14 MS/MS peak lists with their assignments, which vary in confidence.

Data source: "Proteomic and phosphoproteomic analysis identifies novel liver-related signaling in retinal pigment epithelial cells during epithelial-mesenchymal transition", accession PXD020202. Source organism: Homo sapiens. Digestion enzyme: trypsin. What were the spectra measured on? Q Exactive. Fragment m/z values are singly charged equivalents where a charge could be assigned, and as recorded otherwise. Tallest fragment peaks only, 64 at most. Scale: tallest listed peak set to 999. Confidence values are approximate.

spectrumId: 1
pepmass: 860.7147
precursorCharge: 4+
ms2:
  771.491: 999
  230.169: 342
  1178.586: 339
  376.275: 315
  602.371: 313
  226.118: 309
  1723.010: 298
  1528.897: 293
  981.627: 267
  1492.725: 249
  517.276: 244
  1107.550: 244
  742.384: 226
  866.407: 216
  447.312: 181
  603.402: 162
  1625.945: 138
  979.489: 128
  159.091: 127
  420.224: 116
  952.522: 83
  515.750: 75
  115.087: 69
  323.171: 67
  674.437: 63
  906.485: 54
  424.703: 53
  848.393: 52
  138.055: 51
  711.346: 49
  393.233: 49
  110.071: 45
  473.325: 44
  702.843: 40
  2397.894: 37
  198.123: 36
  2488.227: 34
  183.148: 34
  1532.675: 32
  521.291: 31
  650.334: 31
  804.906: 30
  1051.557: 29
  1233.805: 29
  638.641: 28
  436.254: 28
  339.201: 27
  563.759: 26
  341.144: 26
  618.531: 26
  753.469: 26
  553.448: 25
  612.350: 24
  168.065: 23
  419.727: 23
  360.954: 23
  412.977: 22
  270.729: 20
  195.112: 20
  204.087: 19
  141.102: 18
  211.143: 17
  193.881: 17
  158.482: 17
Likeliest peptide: [TMT6plex]-YAGEESLQAWGAPQPPPPQPQPLPAGVAK[TMT6plex] (prob. 0.99)
Modified residues: a TMT 6/10/11-plex tag on the N-terminus and a TMT 6/10/11-plex tag on K29
Calculated monoisotopic mass: 3438.8342 Da
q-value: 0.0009
Protein match: Retinoic acid-induced protein 1 (RAI1, Q7Z5J4)
Taxon: Homo sapiens
Neutral mass: 3438.830 Da
Peak assignments: Imm-W (159.091), internal PL-CO (183.148), internal PP (195.112), internal PQ-CO (198.123), internal PL (211.143), internal PQ (226.118), whole tag (230.169), internal PQP (323.171), internal QPL (339.201), y1 (376.275), b1 (393.233), internal PQPP (420.224), internal PQPL (436.254), y2 (447.312), internal PQPPP (517.276), b3 (521.291), y4 (603.402), b4 (650.334), y5 (674.437), y6 (771.491), b6-H2O (848.393), b6 (866.407), b7 (979.489), y8 (981.627), b8 (1107.550), b9 (1178.586), b12 (1492.725), y13 (1528.897), y14 (1625.945), y15 (1723.010)

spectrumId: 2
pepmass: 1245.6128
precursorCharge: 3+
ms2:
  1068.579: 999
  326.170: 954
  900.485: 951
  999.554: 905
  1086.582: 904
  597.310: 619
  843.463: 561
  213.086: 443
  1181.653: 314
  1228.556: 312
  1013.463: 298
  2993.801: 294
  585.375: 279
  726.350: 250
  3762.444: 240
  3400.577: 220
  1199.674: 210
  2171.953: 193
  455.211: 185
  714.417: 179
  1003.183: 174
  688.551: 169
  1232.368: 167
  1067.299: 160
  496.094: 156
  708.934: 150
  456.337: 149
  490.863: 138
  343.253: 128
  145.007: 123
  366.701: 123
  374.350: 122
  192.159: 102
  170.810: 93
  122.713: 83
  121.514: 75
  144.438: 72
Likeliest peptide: [TMT6plex]-LLEEEGVSLPDLEPAPLDSLC[Carbamidomethyl]SGASAEEPTSHR (prob. 0.90)
Modified residues: a TMT 6/10/11-plex tag on the N-terminus and carbamidomethylation on C21
Calculated monoisotopic mass: 3733.8196 Da
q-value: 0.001
Protein match: Cytosolic iron-sulfur assembly component 3 (CIAO3, Q9H6Q4)
Taxon: Homo sapiens
Neutral mass: 3733.817 Da
Peak assignments: internal PD (213.086), internal LPD (326.170), b1 (343.253), internal PDLE (455.211), b2 (456.337), b3 (585.375), y5 (597.310), b4 (714.417), y6 (726.350), b5 (843.463), b6 (900.485), b7 (999.554), y9 (1013.463), b8-H2O (1068.579), b8 (1086.582), b9-H2O (1181.653), b9 (1199.674), y12 (1228.556)

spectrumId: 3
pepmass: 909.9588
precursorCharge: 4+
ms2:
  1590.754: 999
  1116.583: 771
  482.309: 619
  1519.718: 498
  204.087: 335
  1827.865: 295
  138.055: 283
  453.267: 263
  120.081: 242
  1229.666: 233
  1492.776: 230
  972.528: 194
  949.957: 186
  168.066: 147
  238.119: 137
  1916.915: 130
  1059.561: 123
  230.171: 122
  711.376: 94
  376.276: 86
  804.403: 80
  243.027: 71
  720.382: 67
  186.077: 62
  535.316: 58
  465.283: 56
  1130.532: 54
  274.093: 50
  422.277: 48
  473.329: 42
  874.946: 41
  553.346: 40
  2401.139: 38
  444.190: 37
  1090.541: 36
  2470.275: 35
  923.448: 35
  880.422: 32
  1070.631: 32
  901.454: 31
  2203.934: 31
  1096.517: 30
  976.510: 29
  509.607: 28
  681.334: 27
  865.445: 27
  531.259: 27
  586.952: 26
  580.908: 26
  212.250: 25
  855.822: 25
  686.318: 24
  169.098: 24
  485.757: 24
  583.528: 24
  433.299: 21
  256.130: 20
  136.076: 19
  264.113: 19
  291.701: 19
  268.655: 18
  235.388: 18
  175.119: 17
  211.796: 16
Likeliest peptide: [TMT6plex]-GPS[Phospho]PRPPATAYDAPASAFGSSLLGSGGSAFAPPLR (prob. 0.90)
Modified residues: a TMT 6/10/11-plex tag on the N-terminus and phosphorylation on S3
Calculated monoisotopic mass: 3635.7977 Da
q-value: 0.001
Protein match: RelA-associated inhibitor (PPP1R13L, Q8WUF5)
Taxon: Homo sapiens
Neutral mass: 3635.806 Da
Peak assignments: Imm-F (120.081), Imm-Y (136.076), internal PA (169.098), y1 (175.119), whole tag (230.171), internal PAS-H2O (238.119), internal PAS (256.130), b3-H3PO4 (453.267), y4-NH3 (465.283), y4 (482.309), internal PASAFG (531.259), y5 (553.346), b12-H3PO4++ (711.376), b5 (804.403), b6 (901.454), b16++ (923.448), b17-H2O++ (949.957), y10 (972.528), y11 (1059.561), y12 (1116.583), y13 (1229.666), b13-H3PO4 (1492.776), b12 (1519.718), b13 (1590.754), b16-H2O (1827.865), b17 (1916.915)

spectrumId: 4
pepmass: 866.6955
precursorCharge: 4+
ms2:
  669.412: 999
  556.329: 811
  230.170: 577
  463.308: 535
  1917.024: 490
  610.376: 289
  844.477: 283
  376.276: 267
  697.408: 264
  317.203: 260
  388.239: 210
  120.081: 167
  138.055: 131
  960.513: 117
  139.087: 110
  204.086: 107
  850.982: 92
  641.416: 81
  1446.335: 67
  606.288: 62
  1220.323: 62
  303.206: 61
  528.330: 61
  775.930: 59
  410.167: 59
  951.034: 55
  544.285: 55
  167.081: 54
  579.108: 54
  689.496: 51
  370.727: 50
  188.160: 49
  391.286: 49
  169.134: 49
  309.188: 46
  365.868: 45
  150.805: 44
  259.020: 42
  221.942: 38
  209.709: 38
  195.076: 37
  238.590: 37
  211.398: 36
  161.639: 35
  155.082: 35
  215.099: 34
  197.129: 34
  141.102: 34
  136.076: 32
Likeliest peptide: [TMT6plex]-SAPALPVSEDFK[TMT6plex]SEPVS[Phospho]PQDFSFSK[TMT6plex] (prob. 0.95)
Modified residues: a TMT 6/10/11-plex tag on the N-terminus, a TMT 6/10/11-plex tag on K12, phosphorylation on S17 and a TMT 6/10/11-plex tag on K25
Calculated monoisotopic mass: 3462.7569 Da
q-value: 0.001
Protein match: Nuclear receptor-interacting protein 1 (NRIP1, P48552)
Taxon: Homo sapiens
Neutral mass: 3462.753 Da
Peak assignments: Imm-F (120.081), internal PV-CO (169.134), internal PV (197.129), whole tag (230.170), b1 (317.203), y1 (376.276), b2 (388.239), y2 (463.308), y7++ (544.285), b4 (556.329), y3 (610.376), a5 (641.416), b5 (669.412), y4 (697.408), y5 (844.477), b12++ (850.982), b14 (1917.024)

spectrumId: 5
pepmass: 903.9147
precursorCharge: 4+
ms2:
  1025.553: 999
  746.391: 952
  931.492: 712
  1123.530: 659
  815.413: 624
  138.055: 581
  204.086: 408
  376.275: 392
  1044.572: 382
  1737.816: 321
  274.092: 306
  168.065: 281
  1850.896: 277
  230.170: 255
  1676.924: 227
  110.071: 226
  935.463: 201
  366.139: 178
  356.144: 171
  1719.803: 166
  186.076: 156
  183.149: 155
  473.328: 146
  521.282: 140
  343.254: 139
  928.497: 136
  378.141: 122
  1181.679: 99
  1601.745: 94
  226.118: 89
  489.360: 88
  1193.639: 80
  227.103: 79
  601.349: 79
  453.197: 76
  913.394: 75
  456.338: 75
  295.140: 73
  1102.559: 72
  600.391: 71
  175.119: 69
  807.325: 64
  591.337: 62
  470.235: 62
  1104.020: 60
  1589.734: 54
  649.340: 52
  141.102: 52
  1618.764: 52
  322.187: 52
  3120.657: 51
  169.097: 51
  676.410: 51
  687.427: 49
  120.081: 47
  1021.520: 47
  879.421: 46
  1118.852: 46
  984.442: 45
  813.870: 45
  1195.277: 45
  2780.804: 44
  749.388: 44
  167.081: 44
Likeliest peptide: [TMT6plex]-LLGSSEDLSSDS[Phospho]ESHLPEEPAPLS[Phospho]PQQAFR (prob. 0.30) or [TMT6plex]-LLGSSEDLSS[Phospho]DSESHLPEEPAPLS[Phospho]PQQAFR (prob. 0.30) or [TMT6plex]-LLGSSEDLSSDSES[Phospho]HLPEEPAPLS[Phospho]PQQAFR (prob. 0.25) or [TMT6plex]-LLGSSEDLS[Phospho]SDSESHLPEEPAPLS[Phospho]PQQAFR (prob. 0.10)
Protein match: TBC1 domain family member 1 (TBC1D1, Q86TI0)
Taxon: Homo sapiens
Neutral mass: 3611.630 Da
Peak assignments for the first candidate: Imm-H (110.071), Imm-F (120.081), internal PA-CO (141.102), internal PA (169.097), y1 (175.119), internal PQ (226.118), internal PE (227.103), whole tag (230.170), y2 (322.187), b1 (343.254), internal PEE (356.144), internal PLS[Phospho] (378.141), internal PEEP (453.197), b2 (456.338), y4 (521.282), b4 (600.391), y5 (649.340), b5 (687.427), y6 (746.391), y7-H3PO4 (815.413), prec-H3PO4++++ (879.421), y7 (913.394), y8-H3PO4 (928.497), b7 (931.492), y9-H3PO4 (1025.553), b8 (1044.572), y9 (1123.530), y11-H3PO4 (1193.639), b14-H3PO4 (1618.764)

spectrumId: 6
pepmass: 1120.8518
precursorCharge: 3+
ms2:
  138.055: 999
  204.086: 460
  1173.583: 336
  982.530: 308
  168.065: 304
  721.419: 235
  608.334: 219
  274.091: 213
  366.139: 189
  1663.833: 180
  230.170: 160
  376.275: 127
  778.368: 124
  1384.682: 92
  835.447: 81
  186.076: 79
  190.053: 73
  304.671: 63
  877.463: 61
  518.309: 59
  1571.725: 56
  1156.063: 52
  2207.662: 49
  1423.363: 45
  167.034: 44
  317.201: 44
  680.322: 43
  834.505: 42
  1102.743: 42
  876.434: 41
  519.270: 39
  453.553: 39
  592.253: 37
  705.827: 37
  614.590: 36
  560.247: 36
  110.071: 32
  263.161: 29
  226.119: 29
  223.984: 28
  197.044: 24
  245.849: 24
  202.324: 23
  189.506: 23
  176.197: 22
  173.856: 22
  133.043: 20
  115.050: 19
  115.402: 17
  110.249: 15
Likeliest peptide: [TMT6plex]-SPGHILC[Carbamidomethyl]C[Carbamidomethyl]EC[Carbamidomethyl]GVPIS[Phospho]PNPANIC[Carbamidomethyl]VAC[Carbamidomethyl]LR (prob. 0.90)
Modified residues: a TMT 6/10/11-plex tag on the N-terminus, carbamidomethylation on C7, carbamidomethylation on C8, carbamidomethylation on C10, phosphorylation on S15, carbamidomethylation on C22 and carbamidomethylation on C25
Calculated monoisotopic mass: 3359.5310 Da
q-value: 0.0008
Protein match: 60S ribosomal export protein NMD3 (NMD3, Q96D46)
Taxon: Homo sapiens
Neutral mass: 3359.534 Da
Peak assignments: Imm-H (110.071), Imm-C(cam) (133.043), whole tag (230.170), b4++ (304.671), b1 (317.201), internal PGHIL (518.309), y4 (519.270), b4 (608.334), b5 (721.419), y6 (778.368), b6 (834.505), y10 (1173.583), y12 (1384.682), y15-H3PO4 (1663.833)

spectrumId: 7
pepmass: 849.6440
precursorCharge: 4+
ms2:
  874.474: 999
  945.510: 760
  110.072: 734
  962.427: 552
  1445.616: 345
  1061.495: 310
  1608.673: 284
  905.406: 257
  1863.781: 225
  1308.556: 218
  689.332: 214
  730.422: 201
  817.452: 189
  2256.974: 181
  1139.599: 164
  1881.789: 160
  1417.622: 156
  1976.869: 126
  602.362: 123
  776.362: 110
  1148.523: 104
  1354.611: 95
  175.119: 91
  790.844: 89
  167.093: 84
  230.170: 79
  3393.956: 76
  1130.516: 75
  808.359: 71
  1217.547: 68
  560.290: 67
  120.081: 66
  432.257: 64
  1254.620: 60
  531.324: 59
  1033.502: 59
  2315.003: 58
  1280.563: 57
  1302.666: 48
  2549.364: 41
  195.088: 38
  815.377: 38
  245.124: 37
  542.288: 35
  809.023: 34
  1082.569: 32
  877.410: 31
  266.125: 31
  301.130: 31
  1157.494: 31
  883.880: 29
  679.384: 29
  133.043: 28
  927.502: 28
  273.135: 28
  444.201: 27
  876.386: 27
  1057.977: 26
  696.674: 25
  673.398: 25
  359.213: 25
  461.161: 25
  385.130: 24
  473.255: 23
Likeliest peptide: [TMT6plex]-ENSESEGVSC[Carbamidomethyl]HYWSLFDGHAGSGAAVVASR (prob. 0.99)
Modified residues: a TMT 6/10/11-plex tag on the N-terminus and carbamidomethylation on C10
Calculated monoisotopic mass: 3394.5476 Da
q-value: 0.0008
Protein match: Protein phosphatase 1H (PPM1H, Q9ULR3)
Taxon: Homo sapiens
Neutral mass: 3394.547 Da
Peak assignments: Imm-H (110.072), Imm-F (120.081), Imm-C(cam) (133.043), internal GH-CO (167.093), y1 (175.119), internal GH (195.088), whole tag (230.170), y2-NH3 (245.124), internal GHA (266.125), internal HY-CO (273.135), internal HY (301.130), b1 (359.213), internal SC[Carbamidomethyl]H (385.130), y4 (432.257), internal C[Carbamidomethyl]HY (461.161), b2 (473.255), y5 (531.324), b3 (560.290), y6 (602.362), y7 (673.398), b4 (689.332), y20+++ (696.674), y8 (730.422), b5 (776.362), y9 (817.452), y10 (874.474), a6 (877.410), b6 (905.406), y11-H2O (927.502), y11 (945.510), b7 (962.427), a8 (1033.502), b8 (1061.495), y12 (1082.569), b9-H2O (1130.516), y13 (1139.599), b9 (1148.523), b18++ (1157.494), y14 (1254.620), a10 (1280.563), b10 (1308.556), a11 (1417.622), b11 (1445.616), b12 (1608.673), b14-H2O (1863.781), b14 (1881.789), b15-H2O (1976.869), b17 (2256.974)

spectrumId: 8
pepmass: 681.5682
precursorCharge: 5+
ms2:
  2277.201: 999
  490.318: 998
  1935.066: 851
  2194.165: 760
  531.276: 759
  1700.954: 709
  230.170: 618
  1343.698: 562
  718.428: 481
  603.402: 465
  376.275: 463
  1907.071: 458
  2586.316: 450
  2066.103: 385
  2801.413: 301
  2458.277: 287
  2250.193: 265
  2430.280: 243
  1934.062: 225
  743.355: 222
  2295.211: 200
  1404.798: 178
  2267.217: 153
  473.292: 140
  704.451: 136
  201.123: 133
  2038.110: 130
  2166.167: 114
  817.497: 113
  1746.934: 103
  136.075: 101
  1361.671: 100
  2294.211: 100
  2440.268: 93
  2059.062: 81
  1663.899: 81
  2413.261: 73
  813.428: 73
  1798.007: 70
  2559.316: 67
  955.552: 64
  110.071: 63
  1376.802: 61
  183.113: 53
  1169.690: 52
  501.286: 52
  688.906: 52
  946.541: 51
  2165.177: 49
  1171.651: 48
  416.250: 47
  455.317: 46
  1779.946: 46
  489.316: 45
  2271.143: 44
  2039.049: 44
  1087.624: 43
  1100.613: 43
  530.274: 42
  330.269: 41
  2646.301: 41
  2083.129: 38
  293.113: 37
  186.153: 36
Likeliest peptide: [TMT6plex]-WDPDK[TMT6plex]AGDK[TMT6plex]PHMQTYEVDLNK[TMT6plex] (prob. 0.99)
Modified residues: a TMT 6/10/11-plex tag on the N-terminus, a TMT 6/10/11-plex tag on K5, a TMT 6/10/11-plex tag on K9 and a TMT 6/10/11-plex tag on K21
Calculated monoisotopic mass: 3402.8054 Da
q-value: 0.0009
Protein match: Succinate dehydrogenase [ubiquinone] iron-sulfur subunit, mitochondrial (SDHB, P21912)
Taxon: Homo sapiens
Neutral mass: 3402.805 Da
Peak assignments: Imm-H (110.071), Imm-Y (136.075), whole tag (230.170), internal YE (293.113), y1 (376.275), b1 (416.250), internal K[TMT6plex]P (455.317), y2-NH3 (473.292), y2 (490.318), b2 (531.276), y3 (603.402), y4 (718.428), b4 (743.355), internal PDK[TMT6plex]AGD (813.428), y5 (817.497), y6 (946.541), b5 (1100.613), b6 (1171.651), b8 (1343.698), b9 (1700.954), b10 (1798.007), a11 (1907.071), b11 (1935.066), a12 (2038.110), b12 (2066.103), a13 (2166.167), b13 (2194.165), a14 (2267.217), b14-H2O (2277.201), b14 (2295.211), a15 (2430.280), b15-H2O (2440.268), b15 (2458.277), b18 (2801.413)

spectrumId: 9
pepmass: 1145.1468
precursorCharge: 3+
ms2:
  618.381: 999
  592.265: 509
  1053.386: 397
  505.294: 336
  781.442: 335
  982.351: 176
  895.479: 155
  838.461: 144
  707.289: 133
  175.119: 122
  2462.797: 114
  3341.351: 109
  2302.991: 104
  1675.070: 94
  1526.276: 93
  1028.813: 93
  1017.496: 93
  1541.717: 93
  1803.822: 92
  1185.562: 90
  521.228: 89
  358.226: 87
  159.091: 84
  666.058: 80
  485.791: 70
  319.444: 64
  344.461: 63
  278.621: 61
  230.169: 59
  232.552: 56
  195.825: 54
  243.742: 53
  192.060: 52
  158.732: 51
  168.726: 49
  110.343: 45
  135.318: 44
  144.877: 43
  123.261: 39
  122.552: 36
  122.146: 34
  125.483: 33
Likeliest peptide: [TMT6plex]-QFLYGGC[Carbamidomethyl]EGNANNFYTWEAC[Carbamidomethyl]DDAC[Carbamidomethyl]WR (prob. 0.90)
Modified residues: a TMT 6/10/11-plex tag on the N-terminus, carbamidomethylation on C7, carbamidomethylation on C20 and carbamidomethylation on C24
Calculated monoisotopic mass: 3432.4226 Da
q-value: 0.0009
Protein match: Tissue factor pathway inhibitor 2 (TFPI2, P48307)
Taxon: Homo sapiens
Neutral mass: 3432.419 Da
Peak assignments: Imm-W (159.091), y1 (175.119), whole tag (230.169), b1 (358.226), b2 (505.294), y3 (521.228), y4 (592.265), b3 (618.381), y5 (707.289), b4 (781.442), b5 (838.461), b6 (895.479), y7 (982.351), y8 (1053.386)

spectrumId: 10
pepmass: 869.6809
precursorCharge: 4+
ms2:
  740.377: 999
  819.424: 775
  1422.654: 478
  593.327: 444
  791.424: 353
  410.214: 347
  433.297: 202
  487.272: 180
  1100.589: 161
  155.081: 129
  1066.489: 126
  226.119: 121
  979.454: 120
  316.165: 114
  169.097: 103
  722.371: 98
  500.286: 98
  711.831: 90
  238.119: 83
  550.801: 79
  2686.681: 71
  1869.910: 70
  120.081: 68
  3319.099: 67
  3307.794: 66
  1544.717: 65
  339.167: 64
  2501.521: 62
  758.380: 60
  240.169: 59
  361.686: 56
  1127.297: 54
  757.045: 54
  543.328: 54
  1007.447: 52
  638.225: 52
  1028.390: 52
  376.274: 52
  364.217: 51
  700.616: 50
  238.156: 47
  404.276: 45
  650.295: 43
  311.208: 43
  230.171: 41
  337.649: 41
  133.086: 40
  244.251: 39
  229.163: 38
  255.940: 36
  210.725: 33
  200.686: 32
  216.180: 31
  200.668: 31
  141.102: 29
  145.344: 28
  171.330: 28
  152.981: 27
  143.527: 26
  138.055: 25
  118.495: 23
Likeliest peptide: [TMT6plex]-QEPSS[Phospho]PPLAPGLPAFLAAPGTTSC[Carbamidomethyl]PEC[Carbamidomethyl]GK[TMT6plex] (prob. 0.70) or [TMT6plex]-QEPS[Phospho]SPPLAPGLPAFLAAPGTTSC[Carbamidomethyl]PEC[Carbamidomethyl]GK[TMT6plex] (prob. 0.15)
Protein match: Zinc finger protein 444 (ZNF444, Q8N0Y2)
Taxon: Homo sapiens
Neutral mass: 3474.694 Da
Peak assignments for the first candidate: Imm-F (120.081), internal AP-CO (141.102), internal PG (155.081), internal AP (169.097), internal APG (226.119), whole tag (230.171), internal PAF (316.165), y4++ (361.686), y1 (376.274), y5++ (410.214), y2 (433.297), b2 (487.272), internal PAFLA (500.286), y3 (593.327), y11++ (711.831), y4 (722.371), b5-H3PO4 (740.377), y5 (819.424), y6 (979.454), y7 (1066.489), y11 (1422.654)

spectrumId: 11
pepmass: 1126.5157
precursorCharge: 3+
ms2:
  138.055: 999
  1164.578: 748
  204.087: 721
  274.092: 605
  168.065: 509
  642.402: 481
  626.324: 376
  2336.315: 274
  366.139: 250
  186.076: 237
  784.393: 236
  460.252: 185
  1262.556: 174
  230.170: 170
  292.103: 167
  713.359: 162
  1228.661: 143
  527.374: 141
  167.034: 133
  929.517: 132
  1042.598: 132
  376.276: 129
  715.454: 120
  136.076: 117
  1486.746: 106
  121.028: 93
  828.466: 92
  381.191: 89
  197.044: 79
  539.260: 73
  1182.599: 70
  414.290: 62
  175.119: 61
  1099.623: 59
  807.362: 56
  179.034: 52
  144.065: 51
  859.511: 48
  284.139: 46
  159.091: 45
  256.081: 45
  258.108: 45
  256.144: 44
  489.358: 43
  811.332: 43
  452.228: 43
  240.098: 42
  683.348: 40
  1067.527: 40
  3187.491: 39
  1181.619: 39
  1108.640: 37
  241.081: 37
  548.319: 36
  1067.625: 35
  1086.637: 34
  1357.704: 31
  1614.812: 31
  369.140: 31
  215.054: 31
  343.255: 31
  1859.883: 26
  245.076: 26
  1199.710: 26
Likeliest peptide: [TMT6plex]-LALDGETLGEEEQEDEQPPWASPS[Phospho]PTSR (prob. 0.98)
Modified residues: a TMT 6/10/11-plex tag on the N-terminus and phosphorylation on S24
Calculated monoisotopic mass: 3376.5187 Da
Protein match: Protein scribble homolog (SCRIB, Q14160)
Taxon: Homo sapiens
Neutral mass: 3376.525 Da
Peak assignments: Imm-W (159.091), y1 (175.119), whole tag (230.170), b1 (343.255), internal PPW (381.191), b2 (414.290), internal PPWA (452.228), y4 (460.252), b3 (527.374), internal PPWAS (539.260), y6-H3PO4 (626.324), b4 (642.402), y7-H3PO4 (713.359), y8-H3PO4 (784.393), y7 (811.332), b6 (828.466), b7 (929.517), b8 (1042.598), y10-H3PO4 (1067.527), b9 (1099.623), y11-H3PO4 (1164.578), b10 (1228.661), y11 (1262.556), b11 (1357.704), b12 (1486.746), b13 (1614.812)

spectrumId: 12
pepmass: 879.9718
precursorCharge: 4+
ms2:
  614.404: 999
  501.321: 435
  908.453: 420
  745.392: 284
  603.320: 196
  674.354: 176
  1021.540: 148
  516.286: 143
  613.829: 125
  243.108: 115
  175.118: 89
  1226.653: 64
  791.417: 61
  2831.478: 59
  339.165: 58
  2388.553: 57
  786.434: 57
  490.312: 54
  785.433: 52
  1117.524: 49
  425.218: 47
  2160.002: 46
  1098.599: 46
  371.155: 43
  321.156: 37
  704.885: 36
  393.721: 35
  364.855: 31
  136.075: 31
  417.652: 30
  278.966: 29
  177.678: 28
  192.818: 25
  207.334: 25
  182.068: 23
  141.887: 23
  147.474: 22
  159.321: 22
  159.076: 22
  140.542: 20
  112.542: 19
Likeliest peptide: [TMT6plex]-TVAIPSGENQINQIALNPTGTFLYAASGNAVR (prob. 0.90)
Modified residues: a TMT 6/10/11-plex tag on the N-terminus
Calculated monoisotopic mass: 3515.8575 Da
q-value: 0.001
Protein match: Kinesin-like protein KIF21A (KIF21A, Q7Z4S6)
Taxon: Homo sapiens
Neutral mass: 3515.858 Da
Peak assignments: Imm-Y (136.075), internal TG (159.076), y1 (175.118), internal NQ (243.108), internal PSGE (371.155), b3 (501.321), y5 (516.286), y6 (603.320), b4 (614.404), y7 (674.354), y8 (745.392), y9 (908.453), y10 (1021.540), b9 (1098.599), b10 (1226.653)

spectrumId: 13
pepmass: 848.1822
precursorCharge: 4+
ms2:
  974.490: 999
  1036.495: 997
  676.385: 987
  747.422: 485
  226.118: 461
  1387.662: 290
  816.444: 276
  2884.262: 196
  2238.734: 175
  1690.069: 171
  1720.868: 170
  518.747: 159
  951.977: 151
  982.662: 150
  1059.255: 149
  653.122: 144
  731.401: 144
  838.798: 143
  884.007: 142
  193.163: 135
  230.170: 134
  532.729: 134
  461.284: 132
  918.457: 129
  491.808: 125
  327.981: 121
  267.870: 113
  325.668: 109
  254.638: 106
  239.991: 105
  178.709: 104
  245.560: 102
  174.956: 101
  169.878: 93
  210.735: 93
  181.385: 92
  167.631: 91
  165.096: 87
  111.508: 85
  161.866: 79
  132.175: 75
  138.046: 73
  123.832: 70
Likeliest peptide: [TMT6plex]-YPSVAC[Carbamidomethyl]EILTSDVPQINDALGADESLLNR (prob. 0.60)
Neutral mass: 3388.700 Da
Peak assignments: internal PQ (226.118), whole tag (230.170), b4 (676.385), y6 (731.401), b5 (747.422), y9 (974.490), b7 (1036.495)

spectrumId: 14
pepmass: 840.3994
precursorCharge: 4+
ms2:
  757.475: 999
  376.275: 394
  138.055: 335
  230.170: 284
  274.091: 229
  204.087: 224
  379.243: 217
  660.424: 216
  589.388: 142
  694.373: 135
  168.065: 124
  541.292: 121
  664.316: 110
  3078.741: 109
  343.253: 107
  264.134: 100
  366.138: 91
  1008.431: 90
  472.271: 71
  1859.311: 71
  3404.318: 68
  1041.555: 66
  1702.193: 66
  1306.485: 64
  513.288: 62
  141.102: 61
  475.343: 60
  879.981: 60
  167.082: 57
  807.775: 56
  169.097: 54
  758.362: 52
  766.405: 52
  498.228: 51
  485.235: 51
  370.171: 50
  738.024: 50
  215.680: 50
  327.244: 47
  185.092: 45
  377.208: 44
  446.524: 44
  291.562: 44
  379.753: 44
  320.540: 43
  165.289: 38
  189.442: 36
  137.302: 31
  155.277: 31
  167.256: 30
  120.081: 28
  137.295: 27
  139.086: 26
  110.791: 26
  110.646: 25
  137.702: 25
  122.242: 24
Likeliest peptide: [TMT6plex]-M[Oxidation]AESPC[Carbamidomethyl]SPSGQQPPS[Phospho]PPSPDELPANVK[TMT6plex] (prob. 0.40) or [TMT6plex]-M[Oxidation]AESPC[Carbamidomethyl]SPSGQQPPSPPS[Phospho]PDELPANVK[TMT6plex] (prob. 0.35) or [TMT6plex]-M[Oxidation]AESPC[Carbamidomethyl]SPS[Phospho]GQQPPSPPSPDELPANVK[TMT6plex] (prob. 0.10)
Protein match: Protein scribble homolog (SCRIB, Q14160)
Taxon: Homo sapiens
Neutral mass: 3357.568 Da
Peak assignments for the first candidate: whole tag (230.170), internal PSGQ (370.171), y1 (376.275), b1 (377.208), y5++ (379.243), y2 (475.343), internal PSGQQ (498.228), b3-CH4SO (513.288), y3 (589.388), y4 (660.424), b4 (664.316), y5 (757.475), b7 (1008.431)